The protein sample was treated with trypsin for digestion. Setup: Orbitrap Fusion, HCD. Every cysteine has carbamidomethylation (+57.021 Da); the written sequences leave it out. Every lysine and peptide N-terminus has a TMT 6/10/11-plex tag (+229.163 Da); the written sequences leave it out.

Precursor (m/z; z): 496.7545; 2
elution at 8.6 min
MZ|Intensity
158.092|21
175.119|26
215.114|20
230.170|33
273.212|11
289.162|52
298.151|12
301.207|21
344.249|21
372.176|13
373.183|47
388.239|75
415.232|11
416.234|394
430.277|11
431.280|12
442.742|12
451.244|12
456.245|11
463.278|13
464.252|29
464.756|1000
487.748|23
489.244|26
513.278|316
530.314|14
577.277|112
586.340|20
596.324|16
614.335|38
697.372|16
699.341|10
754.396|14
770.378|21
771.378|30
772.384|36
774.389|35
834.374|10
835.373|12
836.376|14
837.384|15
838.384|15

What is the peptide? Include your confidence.
ADPTM[Oxidation]GR (high)

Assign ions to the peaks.
y1-NH3+ at 158.092, y1+ at 175.119, y2-NH3+ at 215.114, tag ion at 230.170, a1+ at 273.212, b1+ at 301.207, a2+ at 388.239, b2+ at 416.234, parent-CH4SO++ at 464.756, parent-H2O++ at 487.748, y5-CH4SO+ at 513.278, y5+ at 577.277, a4+ at 586.340, b4-H2O+ at 596.324, b4+ at 614.335, b5-CH4SO+ at 697.372, b6-CH4SO+ at 754.396

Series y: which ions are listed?
y1 and y5.

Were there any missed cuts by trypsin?
None were missed.